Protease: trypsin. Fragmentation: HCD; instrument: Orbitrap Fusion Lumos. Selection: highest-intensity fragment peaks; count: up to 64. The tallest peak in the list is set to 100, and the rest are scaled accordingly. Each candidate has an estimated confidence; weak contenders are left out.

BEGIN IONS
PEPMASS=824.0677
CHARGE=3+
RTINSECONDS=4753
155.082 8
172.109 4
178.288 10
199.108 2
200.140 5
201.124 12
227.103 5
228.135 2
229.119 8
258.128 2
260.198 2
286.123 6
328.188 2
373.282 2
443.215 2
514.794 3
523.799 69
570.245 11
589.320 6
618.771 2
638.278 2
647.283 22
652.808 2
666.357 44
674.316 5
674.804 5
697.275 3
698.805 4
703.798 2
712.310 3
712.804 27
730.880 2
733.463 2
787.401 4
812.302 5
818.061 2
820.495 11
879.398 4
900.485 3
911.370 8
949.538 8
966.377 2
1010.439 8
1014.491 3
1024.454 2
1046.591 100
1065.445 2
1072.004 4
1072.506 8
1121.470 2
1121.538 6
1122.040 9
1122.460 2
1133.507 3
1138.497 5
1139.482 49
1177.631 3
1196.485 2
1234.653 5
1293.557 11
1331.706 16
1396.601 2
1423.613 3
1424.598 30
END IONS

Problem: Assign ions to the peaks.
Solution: 260.198 (y2 +LK), 373.282 (y3 +L), 733.463 (y6 +FNV), 820.495 (y7 +S), 949.538 (y8 +E), 1046.591 (y9 +P), 523.799 (y9^2), 1177.631 (y10 +M), 589.320 (y10^2), 1234.653 (y11 +G), 1331.706 (y12 +P), 666.357 (y12^2), 730.880 (y13^2 +E), 1014.491 (y18^2), 1072.004 (y19^2 +D), 1121.538 (y20^2 +V), 229.119 (b2 +N[Deamidated]I), 328.188 (b3 +V), 443.215 (b4 +D), 879.398 (b8), 1010.439 (b9 +M), 1139.482 (b10 +E), 570.245 (b10^2), 618.771 (b11^2 +P), 1293.557 (b12 +G), 647.283 (b12^2), 1424.598 (b13 +M), 712.804 (b13^2), 514.794 (y9-H2O^2), 787.401 (y14-H2O^2), 1121.470 (b10-H2O), 1122.460 (b10-NH3), 638.278 (b12-H2O^2), 703.798 (b13-H2O^2), 201.124 (a2), 1396.601 (a13), 818.061 (parent-H2O^3), 155.082 (internal PG), 199.108 (internal EP-CO), 227.103 (internal EP), 286.123 (internal PGM), 674.316 (internal PESFNV), 1072.506 (y19^2 isotope), 1122.040 (y20^2 isotope)

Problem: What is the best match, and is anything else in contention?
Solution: N[Deamidated]IVDGNHQMEPGMPESFNVLLK
How sure: 98%

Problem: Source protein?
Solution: DNA-directed RNA polymerase subunit beta (rpoB, P0A8V4), residues 1307 to 1328.

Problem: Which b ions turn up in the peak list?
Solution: b2, b3, b4, b8, b9, b10, b11, b12 and b13.